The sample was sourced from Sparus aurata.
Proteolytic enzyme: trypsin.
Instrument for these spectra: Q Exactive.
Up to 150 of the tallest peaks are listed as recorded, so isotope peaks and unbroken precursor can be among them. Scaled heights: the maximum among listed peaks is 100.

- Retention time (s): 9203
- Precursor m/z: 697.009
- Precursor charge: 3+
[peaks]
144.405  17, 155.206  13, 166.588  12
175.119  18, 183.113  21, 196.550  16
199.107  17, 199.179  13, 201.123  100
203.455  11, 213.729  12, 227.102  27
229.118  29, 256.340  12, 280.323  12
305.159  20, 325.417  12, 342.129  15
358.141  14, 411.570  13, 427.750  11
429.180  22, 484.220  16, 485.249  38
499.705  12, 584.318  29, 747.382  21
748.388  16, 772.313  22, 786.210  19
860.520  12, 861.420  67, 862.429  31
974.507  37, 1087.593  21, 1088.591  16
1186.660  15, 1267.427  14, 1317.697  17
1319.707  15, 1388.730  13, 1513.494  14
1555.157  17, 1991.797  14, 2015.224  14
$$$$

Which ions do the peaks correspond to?
175.12 (y1+ +R); 485.25 (y3+ +YF); 584.32 (y4+ +V); 747.38 (y5+ +Y); 861.42 (y6+ +N); 974.51 (y7+ +I); 1087.59 (y8+ +L); 1186.66 (y9+ +V); 1317.70 (y10+ +M); 1388.73 (y11+ +A); 229.12 (b2+ +DL); 772.31 (b7+); 305.16 (y2-NH3+); 201.12 (a2+); 199.11 (internal PE-CO); 227.10 (internal PE); 342.13 (internal DPE); 358.14 (internal PEM); 429.18 (internal PEMA); 748.39 (y5+ iso1); 862.43 (y6+ iso1); 1088.59 (y8+ iso1)

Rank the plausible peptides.
DLDPEMAMVLINYVYFR [99%]

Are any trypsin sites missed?
There are none.

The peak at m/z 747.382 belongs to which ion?
m/z 747.382: y5+, the last 5 residues (YVYFR), charge 1+.

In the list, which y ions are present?
y1, y3, y4, y5, y6, y7, y8, y9, y10 and y11.

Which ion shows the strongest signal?
The ion a2+ gives the peak at m/z 201.123; it corresponds to the first 2 residues (DL), charge 1+, minus CO.